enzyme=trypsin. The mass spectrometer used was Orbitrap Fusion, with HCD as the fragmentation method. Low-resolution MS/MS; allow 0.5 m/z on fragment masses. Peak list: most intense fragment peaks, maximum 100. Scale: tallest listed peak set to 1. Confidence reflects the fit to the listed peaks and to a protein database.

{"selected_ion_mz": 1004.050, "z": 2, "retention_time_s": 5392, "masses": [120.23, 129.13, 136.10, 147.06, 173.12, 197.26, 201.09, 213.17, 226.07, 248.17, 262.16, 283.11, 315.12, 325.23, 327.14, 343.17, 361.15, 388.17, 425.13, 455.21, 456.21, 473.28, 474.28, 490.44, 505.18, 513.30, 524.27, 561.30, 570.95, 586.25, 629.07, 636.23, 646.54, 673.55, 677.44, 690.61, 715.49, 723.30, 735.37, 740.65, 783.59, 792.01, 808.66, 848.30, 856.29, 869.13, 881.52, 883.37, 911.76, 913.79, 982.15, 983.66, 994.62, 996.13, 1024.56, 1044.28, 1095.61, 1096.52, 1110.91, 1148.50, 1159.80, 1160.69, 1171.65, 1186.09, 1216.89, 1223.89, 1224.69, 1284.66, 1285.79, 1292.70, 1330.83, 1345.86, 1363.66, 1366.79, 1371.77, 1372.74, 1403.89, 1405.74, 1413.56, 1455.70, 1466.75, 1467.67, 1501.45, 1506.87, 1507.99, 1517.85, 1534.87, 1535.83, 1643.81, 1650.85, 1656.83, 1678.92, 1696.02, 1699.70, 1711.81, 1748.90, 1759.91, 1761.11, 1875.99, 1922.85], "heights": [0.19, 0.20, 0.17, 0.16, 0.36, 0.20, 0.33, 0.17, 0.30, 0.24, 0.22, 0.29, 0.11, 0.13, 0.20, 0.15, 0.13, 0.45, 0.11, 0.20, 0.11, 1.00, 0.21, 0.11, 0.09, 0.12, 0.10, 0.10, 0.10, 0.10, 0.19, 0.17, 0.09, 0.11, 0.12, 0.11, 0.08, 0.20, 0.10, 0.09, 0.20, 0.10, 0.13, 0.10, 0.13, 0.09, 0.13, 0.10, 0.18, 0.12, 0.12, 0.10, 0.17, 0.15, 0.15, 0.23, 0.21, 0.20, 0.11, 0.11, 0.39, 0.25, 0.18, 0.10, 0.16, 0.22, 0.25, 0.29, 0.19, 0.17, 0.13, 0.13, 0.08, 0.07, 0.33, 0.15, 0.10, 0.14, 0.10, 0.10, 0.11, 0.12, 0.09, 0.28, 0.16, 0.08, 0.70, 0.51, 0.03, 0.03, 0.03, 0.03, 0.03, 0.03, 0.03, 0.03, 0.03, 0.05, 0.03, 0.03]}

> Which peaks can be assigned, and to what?
y4 = 473.28; b14 = 1534.87; b14 isotope = 1535.83; b13 = 1371.77; b12 = 1284.66; a14 = 1506.87; y2 = 248.17; y4 isotope = 474.28; y13^2+ = 783.59; y1-H2O = 129.13; y6 = 723.30; Imm-F = 120.23; b12 isotope = 1285.79; b11 = 1171.65; y5 = 636.23; Imm-Y = 136.10; y1 = 147.06; b13 isotope = 1372.74; b10 = 1024.56; b6 = 513.30; y8 = 983.66; b14-NH3 = 1517.85; b16 = 1759.91; y15-NH3 = 1748.90

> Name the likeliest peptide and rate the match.
1) ALGAEALERLFLSYPQTK - 85%
2) AIGAEALERLFLSYPQTK - 15%
I/L variants: identical fragment masses.